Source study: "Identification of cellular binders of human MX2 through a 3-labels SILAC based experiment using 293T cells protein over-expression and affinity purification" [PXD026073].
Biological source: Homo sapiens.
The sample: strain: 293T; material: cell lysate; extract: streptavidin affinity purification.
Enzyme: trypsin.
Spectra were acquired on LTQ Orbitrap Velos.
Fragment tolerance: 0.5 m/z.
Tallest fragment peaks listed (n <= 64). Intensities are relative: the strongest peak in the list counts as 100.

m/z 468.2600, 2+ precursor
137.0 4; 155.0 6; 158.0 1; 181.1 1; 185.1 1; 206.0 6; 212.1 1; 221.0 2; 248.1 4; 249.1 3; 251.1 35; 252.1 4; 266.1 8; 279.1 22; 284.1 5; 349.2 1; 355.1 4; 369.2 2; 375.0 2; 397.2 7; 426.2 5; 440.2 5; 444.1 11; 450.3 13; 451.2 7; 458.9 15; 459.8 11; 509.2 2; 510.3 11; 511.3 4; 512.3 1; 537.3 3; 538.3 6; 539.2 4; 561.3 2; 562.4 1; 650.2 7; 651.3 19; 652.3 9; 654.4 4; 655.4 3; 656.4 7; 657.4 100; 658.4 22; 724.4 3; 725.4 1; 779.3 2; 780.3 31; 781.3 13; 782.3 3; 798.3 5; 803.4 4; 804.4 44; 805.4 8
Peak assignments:
y1 +K[+8.0142] 155.0
y2 +E 284.1
y3 +I 397.2
y4 +L 510.3
y5 +F 657.4
y6 +F 804.4
b2 +MF 279.1
b3 +F 426.2
b4 +L 539.2
b5 +I 652.3
y1-H2O 137.0
y2-H2O 266.1
a2 251.1
y5+i 658.4
y6+i 805.4
Peptide matches:
1. MFFLIEK[+8.0142] - very strong
PTMs: a heavy SILAC label on K7; Molecular formula: C40[13C]6H70N6[15N]2O10S; Theoretical neutral mass: 934.5078 Da; Mass error: -2.5 ppm; Intensity explained: 57%; Protein match: Interferon-induced GTP-binding protein Mx2 (MX2, P20592); Protein positions: 419-425; Protein's organism: Homo sapiens; Neutral mass: 934.505 Da